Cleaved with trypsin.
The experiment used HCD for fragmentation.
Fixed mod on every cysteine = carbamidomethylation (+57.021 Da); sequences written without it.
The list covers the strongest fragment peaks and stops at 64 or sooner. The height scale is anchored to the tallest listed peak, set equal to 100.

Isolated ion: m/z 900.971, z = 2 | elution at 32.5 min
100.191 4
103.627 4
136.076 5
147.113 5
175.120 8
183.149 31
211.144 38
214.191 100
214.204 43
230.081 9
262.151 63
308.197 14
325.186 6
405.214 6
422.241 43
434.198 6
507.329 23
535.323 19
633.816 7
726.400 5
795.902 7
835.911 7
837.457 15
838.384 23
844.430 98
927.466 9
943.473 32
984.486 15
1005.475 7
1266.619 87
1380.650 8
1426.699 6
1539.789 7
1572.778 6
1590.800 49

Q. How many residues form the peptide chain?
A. It contains 18 residues.

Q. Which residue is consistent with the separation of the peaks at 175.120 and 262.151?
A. The observed gap, 87.031, agrees with the residue mass of serine (S), 87.032.

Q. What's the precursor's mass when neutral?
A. In daltons, 1799.927, from (m/z − 1.00728) × 2.

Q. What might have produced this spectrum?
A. IPPLNPGQGPGPNKGDSR
Match probability: 0.99

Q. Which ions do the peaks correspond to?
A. y17²⁺ 844.430 | y13 1266.619 | y2 262.151 | y16 1590.800 | internal PPLN 422.241 | b2 211.144 | a2 183.149 | a5 507.329 | b5 535.323 | y10 984.486 | b3 308.197 | y9 927.466 | y14 1380.650 | y1 175.120 | y16²⁺ 795.902 | b16 1539.789 | y17-NH3²⁺ 835.911 | y13²⁺ 633.816 | y4 434.198 | internal PLN 325.186 | y16-H2O 1572.778

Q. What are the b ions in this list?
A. b2, b3, b5 and b16.

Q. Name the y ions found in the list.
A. y1, y2, y4, y9, y10, y13, y14, y16 and y17.